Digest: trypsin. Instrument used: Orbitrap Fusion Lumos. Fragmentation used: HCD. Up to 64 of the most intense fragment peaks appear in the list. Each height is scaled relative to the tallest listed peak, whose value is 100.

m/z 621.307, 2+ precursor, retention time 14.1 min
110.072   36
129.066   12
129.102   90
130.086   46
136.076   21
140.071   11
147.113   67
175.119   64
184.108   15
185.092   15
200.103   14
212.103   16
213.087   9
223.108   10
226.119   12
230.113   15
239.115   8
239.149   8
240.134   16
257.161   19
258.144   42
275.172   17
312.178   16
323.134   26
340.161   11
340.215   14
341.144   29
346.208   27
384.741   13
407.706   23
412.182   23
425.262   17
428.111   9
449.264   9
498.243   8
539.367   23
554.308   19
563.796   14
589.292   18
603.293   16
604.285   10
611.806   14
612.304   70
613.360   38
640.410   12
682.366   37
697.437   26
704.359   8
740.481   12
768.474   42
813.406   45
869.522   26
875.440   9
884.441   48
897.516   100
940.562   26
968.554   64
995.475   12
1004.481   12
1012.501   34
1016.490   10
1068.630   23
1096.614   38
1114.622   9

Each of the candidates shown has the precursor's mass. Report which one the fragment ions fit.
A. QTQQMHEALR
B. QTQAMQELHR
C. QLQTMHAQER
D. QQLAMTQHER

Best fit: B
Count the b and y ions that match: 4 for A, 9 for B, 1 for C and 1 for D.

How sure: 0.99
Ions assigned: 110.072: imm H; 175.119: y1; 212.103: b2-H2O; 213.087: b2-NH3; 230.113: b2; 312.178: y2; 340.161: b3-H2O; 341.144: b3-NH3; 412.182: b4-NH3; 425.262: y3; 498.243: y8-NH3^2+; 554.308: y4; 612.304: parent-H2O^2+; 682.366: y5; 813.406: y6; 884.441: y7; 995.475: y8-NH3; 1012.501: y8
Likely co-fragmented peptide: RIVAVTGAEAQK (2+), giving 147.113: y1; 275.172: y2; 346.208: y3; 539.367: b5; 640.410: b6; 697.437: b7; 704.359: y7; 768.474: b8; 897.516: b9; 968.554: b10; 1096.614: b11